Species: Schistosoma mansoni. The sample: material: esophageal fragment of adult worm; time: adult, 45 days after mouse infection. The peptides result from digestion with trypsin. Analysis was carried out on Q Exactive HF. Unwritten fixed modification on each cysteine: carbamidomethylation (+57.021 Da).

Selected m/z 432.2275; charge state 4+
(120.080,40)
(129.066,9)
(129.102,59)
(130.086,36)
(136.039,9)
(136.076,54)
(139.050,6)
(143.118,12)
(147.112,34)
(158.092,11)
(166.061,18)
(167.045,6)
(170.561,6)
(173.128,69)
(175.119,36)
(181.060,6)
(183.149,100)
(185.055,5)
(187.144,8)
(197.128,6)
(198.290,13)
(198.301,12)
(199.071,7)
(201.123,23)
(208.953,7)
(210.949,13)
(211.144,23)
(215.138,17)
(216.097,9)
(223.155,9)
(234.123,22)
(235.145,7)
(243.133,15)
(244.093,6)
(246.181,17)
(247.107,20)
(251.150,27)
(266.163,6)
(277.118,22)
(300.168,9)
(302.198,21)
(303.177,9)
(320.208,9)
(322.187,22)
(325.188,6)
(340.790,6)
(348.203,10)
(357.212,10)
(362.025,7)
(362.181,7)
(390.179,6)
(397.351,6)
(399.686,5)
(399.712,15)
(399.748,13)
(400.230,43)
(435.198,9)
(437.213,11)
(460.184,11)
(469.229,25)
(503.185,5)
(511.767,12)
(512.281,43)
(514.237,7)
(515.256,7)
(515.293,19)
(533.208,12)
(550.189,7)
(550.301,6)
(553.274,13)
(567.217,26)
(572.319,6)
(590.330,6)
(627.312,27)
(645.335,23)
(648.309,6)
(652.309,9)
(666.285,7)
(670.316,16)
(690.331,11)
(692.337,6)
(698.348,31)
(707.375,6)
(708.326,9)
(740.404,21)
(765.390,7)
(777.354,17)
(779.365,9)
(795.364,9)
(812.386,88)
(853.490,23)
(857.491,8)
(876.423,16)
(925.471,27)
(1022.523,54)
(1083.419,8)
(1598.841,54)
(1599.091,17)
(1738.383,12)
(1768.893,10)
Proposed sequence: NEIHPIPLNADHEVK
ID confidence: 99%
Error: -2.1 ppm
Cleavages seen: 9 of 14
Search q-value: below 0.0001
Neutral mass: 1724.881 Da
Residues whose order the peaks leave open: N1-E2, I3-I6, H12-E13
Marked peaks: 812.386 y7 | 129.102 y1-H2O | 1022.523 y9 | 512.281 y4 | 130.086 y1-NH3 | 147.112 y1 | 698.348 y6 | 925.471 y8 | 627.312 y5 | 246.181 y2 | 511.767 y9++ | 348.203 int(IHP) | 357.212 y3-H2O | 216.097 a2 | 795.364 y7-NH3 | 648.309 int(PLNADH) | 325.188 int(PLN) | 550.301 b10++ | 244.093 b2